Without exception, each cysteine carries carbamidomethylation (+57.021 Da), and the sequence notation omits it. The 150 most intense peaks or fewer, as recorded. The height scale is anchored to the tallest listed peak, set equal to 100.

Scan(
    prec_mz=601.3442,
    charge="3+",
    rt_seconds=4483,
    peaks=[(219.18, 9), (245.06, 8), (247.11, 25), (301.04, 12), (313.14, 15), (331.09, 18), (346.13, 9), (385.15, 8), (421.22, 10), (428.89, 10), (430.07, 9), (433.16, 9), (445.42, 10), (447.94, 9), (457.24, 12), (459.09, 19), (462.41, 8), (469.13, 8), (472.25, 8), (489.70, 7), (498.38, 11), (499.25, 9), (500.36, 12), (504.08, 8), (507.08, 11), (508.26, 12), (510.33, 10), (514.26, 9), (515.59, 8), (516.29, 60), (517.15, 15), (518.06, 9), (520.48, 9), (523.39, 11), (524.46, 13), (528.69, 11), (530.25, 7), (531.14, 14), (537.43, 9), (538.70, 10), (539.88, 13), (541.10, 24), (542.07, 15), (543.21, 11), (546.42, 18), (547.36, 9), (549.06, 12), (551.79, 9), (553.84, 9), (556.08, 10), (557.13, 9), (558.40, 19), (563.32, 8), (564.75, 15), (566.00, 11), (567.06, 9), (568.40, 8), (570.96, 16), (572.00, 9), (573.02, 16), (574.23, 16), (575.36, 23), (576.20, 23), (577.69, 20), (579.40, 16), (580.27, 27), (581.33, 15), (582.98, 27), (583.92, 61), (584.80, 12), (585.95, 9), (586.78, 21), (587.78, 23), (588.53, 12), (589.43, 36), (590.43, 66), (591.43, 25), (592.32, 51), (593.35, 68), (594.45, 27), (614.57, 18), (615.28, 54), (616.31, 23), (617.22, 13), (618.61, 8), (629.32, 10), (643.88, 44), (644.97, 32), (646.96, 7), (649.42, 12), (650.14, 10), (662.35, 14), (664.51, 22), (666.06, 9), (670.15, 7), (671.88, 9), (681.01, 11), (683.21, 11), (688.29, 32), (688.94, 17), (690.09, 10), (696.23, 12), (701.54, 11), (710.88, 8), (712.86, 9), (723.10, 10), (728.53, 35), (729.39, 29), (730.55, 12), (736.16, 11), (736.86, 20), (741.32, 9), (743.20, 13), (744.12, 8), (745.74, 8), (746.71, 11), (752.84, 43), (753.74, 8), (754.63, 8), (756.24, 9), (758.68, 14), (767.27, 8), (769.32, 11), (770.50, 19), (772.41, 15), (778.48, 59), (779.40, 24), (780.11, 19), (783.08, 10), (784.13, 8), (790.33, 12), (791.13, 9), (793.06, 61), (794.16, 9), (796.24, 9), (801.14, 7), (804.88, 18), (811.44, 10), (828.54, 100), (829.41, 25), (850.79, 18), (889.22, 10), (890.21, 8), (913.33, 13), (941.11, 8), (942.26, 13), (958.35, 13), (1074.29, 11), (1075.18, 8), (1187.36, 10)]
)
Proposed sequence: VFVSAASGAVGQIVGQLAK
Estimated confidence: low, 50%
Next best: VFVSAASGAVGQLVGQLAK (low, 50%)
Neutral mass: 1801.011 Da
Identified fragments (best match):
| m/z | ion |
|---|---|
| 247.11 | b2 |
| 331.09 | y3 |
| 346.13 | b3 |
| 433.16 | b4 |
| 445.42 | b10^2 |
| 457.24 | y9^2 |
| 504.08 | b5 |
| 507.08 | y10^2 |
| 516.29 | y5 |
| 517.15 | y5 isotope |
| 570.96 | y12^2 |
| 575.36 | b6 |
| 614.57 | y13^2 |
| 615.28 | y6 |
| 616.31 | y6 isotope |
| 643.88 | b14^2 |
| 650.14 | y14^2 |
| 662.35 | b7 |
| 728.53 | y7 |
| 778.48 | y17^2 |
| 790.33 | b9 |
| 793.06 | b17^2 |
| 828.54 | b18^2 |

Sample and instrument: The digestion used trypsin. Peptides were fragmented with CID. Expect fragment mass errors of up to 0.5 m/z.